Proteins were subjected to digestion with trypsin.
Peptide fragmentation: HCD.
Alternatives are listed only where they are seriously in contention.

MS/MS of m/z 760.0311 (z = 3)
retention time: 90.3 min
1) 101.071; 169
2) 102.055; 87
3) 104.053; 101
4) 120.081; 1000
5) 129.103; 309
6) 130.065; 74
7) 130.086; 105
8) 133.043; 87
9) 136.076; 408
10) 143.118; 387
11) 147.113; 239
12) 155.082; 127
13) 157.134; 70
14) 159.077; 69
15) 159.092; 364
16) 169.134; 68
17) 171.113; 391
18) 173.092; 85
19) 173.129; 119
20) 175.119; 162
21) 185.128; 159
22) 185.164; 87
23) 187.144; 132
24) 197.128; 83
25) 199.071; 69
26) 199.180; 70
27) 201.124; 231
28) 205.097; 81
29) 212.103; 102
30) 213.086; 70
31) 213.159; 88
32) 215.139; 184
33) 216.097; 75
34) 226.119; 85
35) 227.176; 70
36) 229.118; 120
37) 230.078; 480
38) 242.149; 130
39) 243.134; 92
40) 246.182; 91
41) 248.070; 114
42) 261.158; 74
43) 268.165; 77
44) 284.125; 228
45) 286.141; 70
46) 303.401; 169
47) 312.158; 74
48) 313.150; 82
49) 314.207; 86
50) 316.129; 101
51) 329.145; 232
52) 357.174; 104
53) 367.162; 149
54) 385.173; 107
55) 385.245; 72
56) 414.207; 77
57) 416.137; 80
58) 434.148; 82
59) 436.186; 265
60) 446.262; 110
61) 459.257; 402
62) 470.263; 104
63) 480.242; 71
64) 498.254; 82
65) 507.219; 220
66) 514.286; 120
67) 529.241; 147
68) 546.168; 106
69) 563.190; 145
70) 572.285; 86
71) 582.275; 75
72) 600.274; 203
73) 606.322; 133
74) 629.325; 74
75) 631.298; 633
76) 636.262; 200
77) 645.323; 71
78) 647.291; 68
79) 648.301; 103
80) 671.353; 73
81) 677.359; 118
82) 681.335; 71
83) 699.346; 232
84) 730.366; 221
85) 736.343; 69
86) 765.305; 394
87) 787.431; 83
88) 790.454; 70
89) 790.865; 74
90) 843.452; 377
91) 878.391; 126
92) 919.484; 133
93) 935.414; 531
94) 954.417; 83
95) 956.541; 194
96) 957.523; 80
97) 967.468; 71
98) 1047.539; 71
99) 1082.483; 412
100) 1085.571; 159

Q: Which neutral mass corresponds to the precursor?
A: 2277.071 Da, calculated as (m/z − 1.00728) × 3.

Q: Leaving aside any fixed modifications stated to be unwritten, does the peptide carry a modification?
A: Yes, the peptide has carbamidomethylation on C19.

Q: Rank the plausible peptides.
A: {"AVADGWVPGETLFGIEEAC[Carbamidomethyl]EK": "high"}

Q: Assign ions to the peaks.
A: {"120.081": "imm(F)", "935.414": "y8", "1082.483": "y9", "765.305": "y6", "171.113": "b2", "143.118": "a2", "159.092": "imm(W)", "129.103": "y1-H2O", "436.186": "y3", "147.113": "y1", "699.346": "b7", "284.125": "PGE internal", "507.219": "y4", "600.274": "b6", "636.262": "y5", "242.149": "b3", "878.391": "y7", "385.173": "PGET internal", "130.086": "y1-NH3", "357.174": "b4", "133.043": "imm(C(cam))", "102.055": "imm(E)", "572.285": "a6", "498.254": "PGETL internal", "582.275": "b6-H2O", "671.353": "a7", "645.323": "PGETLF internal", "681.335": "b7-H2O", "286.141": "VAD internal", "736.343": "y20+++"}